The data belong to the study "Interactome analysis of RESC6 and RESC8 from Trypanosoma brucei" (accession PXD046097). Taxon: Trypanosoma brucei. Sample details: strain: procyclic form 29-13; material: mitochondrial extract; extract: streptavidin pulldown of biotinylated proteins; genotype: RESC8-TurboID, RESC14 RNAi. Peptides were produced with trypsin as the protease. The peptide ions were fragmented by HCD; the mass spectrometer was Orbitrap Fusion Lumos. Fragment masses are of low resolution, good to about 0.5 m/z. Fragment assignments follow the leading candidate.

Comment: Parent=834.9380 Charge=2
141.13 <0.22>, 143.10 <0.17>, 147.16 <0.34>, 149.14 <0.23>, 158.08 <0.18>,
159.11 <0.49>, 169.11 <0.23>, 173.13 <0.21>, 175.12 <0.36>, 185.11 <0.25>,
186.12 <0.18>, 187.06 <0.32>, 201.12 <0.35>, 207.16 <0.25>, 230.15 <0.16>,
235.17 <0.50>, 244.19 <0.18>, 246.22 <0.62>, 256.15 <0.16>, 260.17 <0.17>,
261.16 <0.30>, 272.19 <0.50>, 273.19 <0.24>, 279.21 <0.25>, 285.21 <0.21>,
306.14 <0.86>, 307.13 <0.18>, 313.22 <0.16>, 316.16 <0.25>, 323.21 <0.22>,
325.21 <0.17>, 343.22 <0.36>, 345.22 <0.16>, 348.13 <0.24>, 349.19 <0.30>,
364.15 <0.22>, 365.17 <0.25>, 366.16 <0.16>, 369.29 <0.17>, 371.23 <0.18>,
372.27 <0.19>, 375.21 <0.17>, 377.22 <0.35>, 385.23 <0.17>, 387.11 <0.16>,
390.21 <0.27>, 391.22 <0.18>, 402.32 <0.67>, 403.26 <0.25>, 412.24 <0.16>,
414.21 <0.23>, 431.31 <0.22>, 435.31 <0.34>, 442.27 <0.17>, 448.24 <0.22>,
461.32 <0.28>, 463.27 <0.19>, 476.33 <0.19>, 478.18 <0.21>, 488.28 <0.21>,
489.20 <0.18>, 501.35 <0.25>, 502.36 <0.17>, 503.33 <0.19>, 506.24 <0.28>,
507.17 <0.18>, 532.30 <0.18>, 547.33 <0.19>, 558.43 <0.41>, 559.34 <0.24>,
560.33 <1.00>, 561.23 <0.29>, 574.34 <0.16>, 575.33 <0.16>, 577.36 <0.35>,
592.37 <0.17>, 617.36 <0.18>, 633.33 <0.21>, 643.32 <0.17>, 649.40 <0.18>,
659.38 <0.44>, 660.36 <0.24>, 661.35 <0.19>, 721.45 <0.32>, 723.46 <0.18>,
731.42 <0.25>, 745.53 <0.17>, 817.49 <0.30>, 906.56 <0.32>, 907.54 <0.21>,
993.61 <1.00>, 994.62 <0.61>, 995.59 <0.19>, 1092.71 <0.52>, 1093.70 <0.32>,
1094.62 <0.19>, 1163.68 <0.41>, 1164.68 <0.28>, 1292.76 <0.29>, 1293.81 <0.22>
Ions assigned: 143.10 (b2), 147.16 (y1), 246.22 (y2), 306.14 (b3), 345.22 (y3), 349.19 (a4), 377.22 (b4), 402.32 (y4), 403.26 (y4 iso1), 478.18 (a5), 488.28 (b5-H2O), 501.35 (y5), 506.24 (b5), 558.43 (y6), 577.36 (b6), 721.45 (y7), 906.56 (y9), 907.54 (y9 iso1), 993.61 (y10), 994.62 (y10 iso1), 1092.71 (y11), 1093.70 (y11 iso1), 1163.68 (y12), 1164.68 (y12 iso1), 1292.76 (y13), 1293.81 (y13 iso1)
Best hit: AAYAEAVSANYGVGVVK (99%)
Mods: none
Elemental formula: C75H117N19O24
Calculated monoisotopic mass: 1667.8519 Da
Precursor error: +5.7 ppm
Intensity explained: 36%
Bonds covered: 14 of 16
From protein: ATP-dependent 6-phosphofructokinase (pfk, O15648)
Position in protein: 254-270
Residues whose order the peaks leave open: A9-N10